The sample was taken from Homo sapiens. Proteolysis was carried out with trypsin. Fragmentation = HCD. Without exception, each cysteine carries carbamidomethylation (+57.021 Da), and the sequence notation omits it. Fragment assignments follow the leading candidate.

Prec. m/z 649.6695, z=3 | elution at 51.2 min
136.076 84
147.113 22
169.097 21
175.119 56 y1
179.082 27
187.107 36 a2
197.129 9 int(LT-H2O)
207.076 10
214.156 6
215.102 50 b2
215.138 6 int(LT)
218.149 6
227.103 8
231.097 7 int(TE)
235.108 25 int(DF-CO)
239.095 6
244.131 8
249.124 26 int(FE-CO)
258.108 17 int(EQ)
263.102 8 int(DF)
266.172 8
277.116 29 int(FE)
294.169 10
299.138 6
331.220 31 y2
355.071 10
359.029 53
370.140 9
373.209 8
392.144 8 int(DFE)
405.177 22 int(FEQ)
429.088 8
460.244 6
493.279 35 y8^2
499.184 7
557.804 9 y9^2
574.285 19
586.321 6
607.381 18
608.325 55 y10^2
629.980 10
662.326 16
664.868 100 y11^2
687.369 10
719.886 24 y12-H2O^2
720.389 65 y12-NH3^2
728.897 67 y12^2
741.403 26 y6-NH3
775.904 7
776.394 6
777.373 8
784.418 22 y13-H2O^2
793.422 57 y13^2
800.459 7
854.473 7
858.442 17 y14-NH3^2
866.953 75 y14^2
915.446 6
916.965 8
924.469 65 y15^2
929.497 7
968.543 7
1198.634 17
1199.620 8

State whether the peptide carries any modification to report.
No reportable modification.

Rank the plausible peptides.
VDFEQLTENLGQLERR (very high, 99%)

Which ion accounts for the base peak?
The peak at m/z 664.868 is assigned to y11^2, which represents the last 11 residues (LTENLGQLERR), charge 2+.